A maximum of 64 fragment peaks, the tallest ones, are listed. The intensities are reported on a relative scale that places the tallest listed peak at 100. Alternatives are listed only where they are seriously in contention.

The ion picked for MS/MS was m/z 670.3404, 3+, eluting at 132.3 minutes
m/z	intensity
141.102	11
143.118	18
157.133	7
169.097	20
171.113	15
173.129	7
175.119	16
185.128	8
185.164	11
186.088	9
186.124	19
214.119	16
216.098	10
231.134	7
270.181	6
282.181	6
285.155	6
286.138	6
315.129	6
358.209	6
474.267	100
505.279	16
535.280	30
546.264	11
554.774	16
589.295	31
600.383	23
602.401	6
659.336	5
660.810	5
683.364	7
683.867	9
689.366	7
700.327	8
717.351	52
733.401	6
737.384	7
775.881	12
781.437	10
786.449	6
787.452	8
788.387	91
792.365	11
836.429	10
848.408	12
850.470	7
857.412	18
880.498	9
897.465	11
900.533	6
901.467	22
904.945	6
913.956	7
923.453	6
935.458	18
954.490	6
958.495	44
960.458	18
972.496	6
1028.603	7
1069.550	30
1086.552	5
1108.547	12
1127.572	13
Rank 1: [Carbamidomethyl]-ATKFPSFSQGLAQDPTTR
Estimated confidence: 0.65
Alternatives: ATK[Carbamidomethyl]FPSFSQGLAQDPTTR, 0.10; anything else, 0.25
The site of the modification is ambiguous.
Peak annotations (first sequence): 143.118 -> internal GL-CO; 157.133 -> internal LA-CO; 171.113 -> internal GL; 175.119 -> y1; 185.128 -> internal LA; 186.088 -> internal QG; 216.098 -> internal SQ; 315.129 -> internal AQD; 358.209 -> b3; 474.267 -> y4; 505.279 -> b4; 546.264 -> b10-NH3(2+); 554.774 -> b10(2+); 589.295 -> y5; 689.366 -> b6; 700.327 -> y6-NH3; 717.351 -> y6; 788.387 -> y7; 836.429 -> b7; 901.467 -> y8; 923.453 -> b8; 958.495 -> y9; 1086.552 -> y10; 1108.547 -> b10

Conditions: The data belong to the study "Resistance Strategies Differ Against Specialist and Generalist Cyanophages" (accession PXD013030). Conditions of this sample: organism: Synechococcus; treatment: cyanophage infection. Protease for the digest: trypsin. Mass spectrometer: Q Exactive. Fragmentation method: HCD.